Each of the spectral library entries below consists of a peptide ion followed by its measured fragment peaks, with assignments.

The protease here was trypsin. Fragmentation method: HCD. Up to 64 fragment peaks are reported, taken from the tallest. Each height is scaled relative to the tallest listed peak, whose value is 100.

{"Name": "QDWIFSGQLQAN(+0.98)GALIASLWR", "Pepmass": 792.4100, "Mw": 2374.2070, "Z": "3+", "ms2": [[120.080, 6, "Imm-F"], [131.117, 7], [136.074, 9], [157.132, 15], [159.091, 18, "Imm-W"], [175.118, 8, "y1"], [175.733, 6], [178.233, 15], [178.271, 19], [183.148, 10], [186.086, 9, "GQ internal"], [242.146, 17], [244.094, 21, "b2"], [273.119, 16, "SGQ internal"], [299.175, 8], [357.183, 12], [402.175, 9, "a3"], [413.142, 9, "b3-NH3"], [430.173, 34, "b3"], [498.239, 13], [507.233, 8], [515.242, 11], [525.229, 10], [526.238, 14, "b4-NH3"], [539.241, 8], [543.257, 25, "b4"], [561.317, 32, "y4"], [562.302, 9], [632.349, 63, "y5"], [641.836, 10], [650.869, 12], [661.310, 10], [690.332, 10, "b5"], [716.332, 8], [732.363, 15], [745.433, 63, "y6"], [783.878, 10], [858.517, 49, "y7"], [929.559, 17, "y8"], [930.543, 12], [945.438, 14], [962.462, 47], [986.583, 30, "y9"], [1075.550, 18], [1083.577, 10], [1090.595, 13], [1101.607, 100, "y10"], [1154.627, 13, "y11-H2O"], [1172.644, 98, "y11"], [1284.721, 10], [1300.722, 30, "y12"], [1301.698, 26], [1781.717, 9]]}
Est. probability: 99%

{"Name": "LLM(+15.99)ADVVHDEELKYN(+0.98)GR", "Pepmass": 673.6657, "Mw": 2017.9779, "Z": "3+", "ms2": [[110.070, 14, "Imm-H"], [129.101, 12], [130.084, 6], [136.074, 18, "Imm-Y"], [136.786, 5], [147.113, 12], [175.117, 9, "y1"], [178.258, 12], [180.103, 7], [199.180, 55, "a2"], [227.174, 29, "b2"], [232.140, 40, "y2"], [257.142, 8], [285.134, 15], [292.139, 19], [310.150, 52], [347.168, 17, "y3"], [429.227, 13], [433.174, 11, "M(+15.99)ADV internal"], [457.220, 26], [458.211, 9], [510.234, 14, "y4"], [511.224, 8], [557.338, 20], [562.765, 8, "y9++"], [577.270, 10], [587.825, 52], [598.281, 18, "y15+++"], [620.287, 15], [628.380, 39], [631.299, 42, "y10++"], [632.289, 11], [635.984, 9], [636.303, 18], [638.353, 23], [652.348, 11], [652.672, 16], [656.357, 8], [664.349, 12], [664.860, 17], [665.342, 11], [680.835, 19, "y11++"], [681.345, 23], [727.445, 46], [730.371, 11, "y12++"], [730.880, 13], [751.401, 10, "y6"], [787.881, 27, "y13++"], [788.864, 11], [823.397, 60, "y14++"], [864.919, 28, "y15-CH4SO++"], [865.936, 11], [866.337, 10], [888.367, 9], [890.510, 100], [895.393, 11], [896.919, 68, "y15++"], [898.405, 20], [953.467, 10, "y16++"], [954.454, 9], [1037.579, 79], [1124.501, 14, "y9"], [1217.591, 11], [1261.577, 15, "y10"]]}
Est. probability: 99%

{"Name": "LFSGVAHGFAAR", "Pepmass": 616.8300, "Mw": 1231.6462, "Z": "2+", "ms2": [[86.095, 23, "Imm-L/I"], [110.069, 6, "Imm-H"], [110.107, 5], [120.080, 36, "Imm-F"], [129.101, 8], [129.478, 6], [136.075, 16], [143.117, 10], [144.081, 9], [167.221, 7], [175.120, 19, "y1"], [178.232, 10], [178.265, 24], [186.620, 8], [187.143, 28], [201.124, 10], [215.139, 11], [233.164, 67, "a2"], [261.157, 29, "b2"], [329.676, 24, "y6++"], [357.189, 10], [365.191, 14, "y7++"], [443.240, 24, "y9++"], [461.280, 10], [486.754, 51, "y10++"], [521.282, 65, "y5"], [560.292, 36, "y11++"], [565.293, 12], [599.303, 18], [607.833, 14, "prec-H2O++"], [608.319, 12, "prec-NH3++"], [658.340, 60, "y6"], [729.381, 75, "y7"], [828.453, 16, "y8"], [885.470, 33, "y9"], [886.461, 17], [972.497, 100, "y10"], [1018.581, 16], [1119.571, 15, "y11"]]}
Est. probability: 99%

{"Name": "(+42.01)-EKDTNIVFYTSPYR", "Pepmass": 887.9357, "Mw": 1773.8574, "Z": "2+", "ms2": [[127.281, 3], [129.101, 7], [171.112, 5], [175.118, 14, "y1"], [178.249, 10], [208.593, 4], [229.119, 7], [236.137, 14], [264.134, 14], [282.142, 8, "b2-H2O"], [304.163, 7], [314.137, 4], [379.159, 6], [397.172, 9, "b3-H2O"], [415.183, 11, "b3"], [417.249, 13], [418.225, 15], [419.239, 6], [435.232, 8, "y3"], [480.210, 7], [522.266, 14, "y4"], [549.214, 5], [567.227, 5], [595.246, 8], [612.266, 5, "b5-H2O"], [613.255, 7, "b5-NH3"], [623.304, 14, "y5"], [630.275, 5, "b5"], [707.321, 5], [717.323, 5], [725.344, 9, "b6-H2O"], [743.354, 7, "b6"], [786.378, 34, "y6"], [787.394, 10], [802.414, 8, "y13++"], [825.392, 5, "b7-NH3"], [870.419, 9], [878.936, 11, "prec-H2O++"], [933.446, 75, "y7"], [1032.513, 100, "y8"], [1145.592, 32, "y9"], [1253.546, 7], [1259.635, 24, "y10"], [1260.661, 12], [1322.639, 5, "b11-H2O"], [1340.588, 6], [1360.681, 22, "y11"], [1475.715, 39, "y12"], [1476.697, 26]]}
Est. probability: 85%

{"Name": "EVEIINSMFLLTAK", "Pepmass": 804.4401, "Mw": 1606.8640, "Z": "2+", "ms2": [[120.080, 38, "Imm-F"], [129.101, 15, "y1-H2O"], [136.075, 34], [147.112, 19, "y1"], [175.119, 16], [178.248, 26], [183.112, 26], [185.164, 19], [187.144, 26], [197.129, 23], [199.180, 16], [201.123, 76, "a2"], [207.113, 16], [211.108, 35, "b2-H2O"], [211.144, 23], [213.159, 25], [215.138, 36], [225.124, 17], [229.118, 58, "b2"], [235.107, 49], [243.134, 82], [247.143, 20], [277.118, 18], [298.140, 18], [319.197, 43, "y3"], [332.124, 44], [334.176, 59], [340.150, 57, "b3-H2O"], [342.202, 32, "VEI internal"], [350.135, 58], [358.160, 100, "b3"], [425.237, 23], [427.180, 17], [432.282, 15, "y4"], [443.177, 27], [445.207, 33], [449.203, 62], [453.233, 23, "b4-H2O"], [471.245, 38, "b4"], [491.284, 15], [544.278, 16], [556.245, 26], [562.286, 34], [574.252, 28], [578.243, 28], [592.257, 19], [619.253, 15], [673.317, 26], [691.328, 36], [691.997, 18], [692.444, 16], [706.360, 23], [740.826, 22], [877.422, 24], [900.464, 30], [910.503, 28, "y8"], [1024.547, 84, "y9"], [1047.527, 43], [1137.628, 82, "y10"], [1139.616, 20], [1250.712, 30, "y11"], [1379.726, 22], [1380.757, 15], [1395.666, 16]]}
Est. probability: 99%